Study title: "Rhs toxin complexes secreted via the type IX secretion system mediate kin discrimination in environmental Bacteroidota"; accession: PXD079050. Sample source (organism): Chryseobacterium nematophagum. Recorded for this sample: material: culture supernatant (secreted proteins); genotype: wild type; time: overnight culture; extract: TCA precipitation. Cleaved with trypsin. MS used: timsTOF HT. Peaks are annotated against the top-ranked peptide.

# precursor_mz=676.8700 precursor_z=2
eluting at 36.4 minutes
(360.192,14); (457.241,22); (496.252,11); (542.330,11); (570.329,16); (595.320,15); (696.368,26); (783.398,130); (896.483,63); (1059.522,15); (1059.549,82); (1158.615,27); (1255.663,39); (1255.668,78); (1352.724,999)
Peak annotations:
  496.25 y4+
  595.32 y5+ +V
  696.37 y6+ +T
  783.40 y7+ +S
  896.48 y8+ +I
  1059.55 y9+ +Y
  1158.62 y10+ +V
  1255.67 y11+ +P
  457.24 b4+
  570.33 b5+ +I
  542.33 a5+
  1352.72 precursor+
  360.19 int(PVY)
Interpretation: PPVYISTVTYGR
How sure: 99%
Mods: none | Chemical formula: C63H97N15O18 | Calculated monoisotopic mass: 1351.7136 Da | Cleavages seen: 8 of 11 | Stretches of unproven order: T9-R12